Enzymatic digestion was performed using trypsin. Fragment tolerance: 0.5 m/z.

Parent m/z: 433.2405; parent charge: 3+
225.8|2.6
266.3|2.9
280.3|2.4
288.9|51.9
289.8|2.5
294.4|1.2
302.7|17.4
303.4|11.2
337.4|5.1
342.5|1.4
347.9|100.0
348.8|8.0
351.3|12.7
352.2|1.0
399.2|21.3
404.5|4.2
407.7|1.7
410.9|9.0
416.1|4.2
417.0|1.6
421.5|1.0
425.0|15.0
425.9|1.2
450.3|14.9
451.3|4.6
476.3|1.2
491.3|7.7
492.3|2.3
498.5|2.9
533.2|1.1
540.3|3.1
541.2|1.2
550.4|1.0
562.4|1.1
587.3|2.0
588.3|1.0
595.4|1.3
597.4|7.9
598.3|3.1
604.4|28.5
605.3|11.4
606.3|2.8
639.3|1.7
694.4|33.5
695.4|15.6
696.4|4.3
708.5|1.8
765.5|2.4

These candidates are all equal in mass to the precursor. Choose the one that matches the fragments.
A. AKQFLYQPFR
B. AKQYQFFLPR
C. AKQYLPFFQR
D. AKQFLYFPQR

C - AKQYLPFFQR. b and y ions matched to peaks: 3 for A, 4 for B, 14 for C and 5 for D.

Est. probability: 99%
Assignments:
y5^2+ 347.9
y5 694.4
b5 604.4
b5^2+ 302.7
y5 iso1 695.4
b7^2+ 425.0
y3 450.3
b6^2+ 351.3
b5 iso1 605.3
y4 597.4
b4 491.3
y3 iso1 451.3
y6^2+ 404.5
y4 iso1 598.3
b8^2+ 498.5
y3^2+ 225.8
b4 iso1 492.3
b5-NH3 587.3
b5-NH3 iso1 588.3